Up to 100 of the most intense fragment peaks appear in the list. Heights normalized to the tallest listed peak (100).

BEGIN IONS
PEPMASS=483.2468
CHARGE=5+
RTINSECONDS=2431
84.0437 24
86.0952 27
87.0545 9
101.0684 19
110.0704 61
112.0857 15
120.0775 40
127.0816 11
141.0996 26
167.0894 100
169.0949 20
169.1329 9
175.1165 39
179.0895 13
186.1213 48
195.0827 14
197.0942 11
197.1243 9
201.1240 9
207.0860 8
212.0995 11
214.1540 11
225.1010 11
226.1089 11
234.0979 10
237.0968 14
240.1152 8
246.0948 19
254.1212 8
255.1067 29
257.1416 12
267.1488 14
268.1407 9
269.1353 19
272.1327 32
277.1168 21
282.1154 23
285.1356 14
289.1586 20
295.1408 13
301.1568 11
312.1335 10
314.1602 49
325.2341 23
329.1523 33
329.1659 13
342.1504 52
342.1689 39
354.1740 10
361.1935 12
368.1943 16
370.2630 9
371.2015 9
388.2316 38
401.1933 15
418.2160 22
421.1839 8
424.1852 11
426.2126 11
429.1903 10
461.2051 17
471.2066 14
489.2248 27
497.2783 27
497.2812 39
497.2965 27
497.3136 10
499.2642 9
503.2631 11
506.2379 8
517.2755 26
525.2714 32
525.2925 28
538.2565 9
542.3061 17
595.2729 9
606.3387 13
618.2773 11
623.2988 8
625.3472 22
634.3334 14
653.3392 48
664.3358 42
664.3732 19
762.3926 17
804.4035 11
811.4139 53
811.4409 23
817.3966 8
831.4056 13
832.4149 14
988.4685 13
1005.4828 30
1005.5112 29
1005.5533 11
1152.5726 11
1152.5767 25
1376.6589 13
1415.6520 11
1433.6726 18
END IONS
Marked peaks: y1 (175.1165), y2 (289.1586), y3 (388.2316), y4 (517.2755), y5 (664.3358), y6 (811.4139), y7 (1005.4828), y7²⁺ (503.2631), y8 (1152.5726), y10 (1376.6589), y11 (1433.6726), y2-NH3 (272.1327), y3-NH3 (371.2015), y4-H2O (499.2642), y7-NH3 (988.4685), y11-H2O (1415.6520), y16-NH3²⁺ (1005.5112), b2-NH3 (197.0942), b3-NH3 (254.1212), b7-NH3²⁺ (361.1935), a1 (87.0545), a2 (186.1213), internal GSH (282.1154), internal GDR (329.1523), internal FFE (424.1852), internal GDRP (426.2126), internal GSHF (429.1903), internal FH[Carbamidomethyl]F (489.2248), internal H[Carbamidomethyl]FFE (618.2773), imm E-H2O (84.0437), imm L/I (86.0952), imm Q (101.0684), imm H (110.0704), imm R-NH3 (112.0857)
Best match: NVGDRPVQIGSHFH[Carbamidomethyl]FFEVNR 0.90
PTMs: carbamidomethylation on H14; Precursor mass error: +3.9 ppm; Explained intensity: 38%; Bond coverage: 10 of 19; Protein match: Urease subunit alpha (ureA, P14916); Taxon: Helicobacter pylori; Neutral mass: 2411.198 Da; Residues whose order the peaks leave open: N1-I9, S11-H12

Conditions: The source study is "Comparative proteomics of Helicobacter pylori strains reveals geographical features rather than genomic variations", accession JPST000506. Proteins were cut into peptides with trypsin.